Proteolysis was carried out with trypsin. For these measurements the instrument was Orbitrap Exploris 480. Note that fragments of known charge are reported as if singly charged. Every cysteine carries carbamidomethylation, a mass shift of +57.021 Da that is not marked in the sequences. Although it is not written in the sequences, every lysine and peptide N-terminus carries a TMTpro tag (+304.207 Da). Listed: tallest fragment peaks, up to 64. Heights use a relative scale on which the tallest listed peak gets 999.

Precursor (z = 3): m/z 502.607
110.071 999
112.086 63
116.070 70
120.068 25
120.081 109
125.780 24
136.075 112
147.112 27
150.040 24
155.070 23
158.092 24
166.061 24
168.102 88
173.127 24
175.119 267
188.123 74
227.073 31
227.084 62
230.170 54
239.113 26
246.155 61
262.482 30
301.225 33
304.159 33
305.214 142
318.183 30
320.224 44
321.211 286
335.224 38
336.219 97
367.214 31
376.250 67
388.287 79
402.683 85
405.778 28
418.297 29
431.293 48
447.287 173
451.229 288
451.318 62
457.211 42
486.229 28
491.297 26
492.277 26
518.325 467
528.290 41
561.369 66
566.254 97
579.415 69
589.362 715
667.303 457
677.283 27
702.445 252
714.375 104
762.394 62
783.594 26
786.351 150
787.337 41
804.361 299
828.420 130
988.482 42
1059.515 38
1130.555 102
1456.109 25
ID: AAAAIHTDFER 99%
Elemental formula: C60[13C]7H105N17[15N]2O20
Explained intensity: 71%
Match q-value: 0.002
Observed mass: 1504.799 Da
Stretches of unproven order: none
Labelled peaks:
110.071 999 immonium H
112.086 63 immonium R-NH3
116.070 70 ?
120.068 25 ?
120.081 109 immonium F
125.780 24 ?
136.075 112 ?
147.112 27 ?
150.040 24 ?
155.070 23 ?
158.092 24 y1-NH3
166.061 24 ?
168.102 88 ?
173.127 24 ?
175.119 267 y1
188.123 74 ?
227.073 31 ?
227.084 62 ?
230.170 54 ?
239.113 26 int(HT)
246.155 61 ?
262.482 30 ?
301.225 33 ?
304.159 33 y2
305.214 142 cleaved tag
318.183 30 ?
320.224 44 ?
321.211 286 ?
335.224 38 ?
336.219 97 ?
367.214 31 ?
376.250 67 b1
388.287 79 ?
402.683 85 y6(2+)
405.778 28 ?
418.297 29 ?
431.293 48 ?
447.287 173 b2
451.229 288 y3
451.318 62 ?
457.211 42 ?
486.229 28 y8-NH3(2+)
491.297 26 ?
492.277 26 ?
518.325 467 b3
528.290 41 b8(2+)
561.369 66 a4
566.254 97 y4
579.415 69 ?
589.362 715 b4
667.303 457 y5
677.283 27 ?
702.445 252 b5
714.375 104 ?
762.394 62 ?
783.594 26 ?
786.351 150 y6-H2O
787.337 41 y6-NH3
804.361 299 y6
828.420 130 ?
988.482 42 y8
1059.515 38 y9
1130.555 102 y10
1456.109 25 ?